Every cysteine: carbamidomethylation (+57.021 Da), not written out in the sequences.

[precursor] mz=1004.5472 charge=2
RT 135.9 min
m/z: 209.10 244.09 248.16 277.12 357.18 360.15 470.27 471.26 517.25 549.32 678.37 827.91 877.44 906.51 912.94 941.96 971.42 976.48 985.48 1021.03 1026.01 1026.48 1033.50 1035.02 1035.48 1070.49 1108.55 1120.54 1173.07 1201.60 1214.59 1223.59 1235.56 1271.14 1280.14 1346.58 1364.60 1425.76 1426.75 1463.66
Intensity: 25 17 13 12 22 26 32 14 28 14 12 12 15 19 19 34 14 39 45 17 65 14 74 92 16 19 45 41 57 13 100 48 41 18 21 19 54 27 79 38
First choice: IINELPQFFPLGLIQHE
Conf.: 0.60
Other contenders: none close
Observed mass: 2007.080 Da
Peak labels:
470.27 b4
1425.76 y12
906.51 y8
678.37 y6-18

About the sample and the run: The sample under study is from Cricetulus griseus. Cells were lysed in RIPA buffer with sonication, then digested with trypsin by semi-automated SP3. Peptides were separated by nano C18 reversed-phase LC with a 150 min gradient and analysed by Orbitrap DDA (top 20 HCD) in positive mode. Conditions of this sample: strain: CHO-K1 (monoclonal antibody producing); material: cells; medium: SFM-II; treatment: temperature shift to 31 °C. Protease for the digest: trypsin. Instrument: Orbitrap Eclipse (fragmentation by HCD).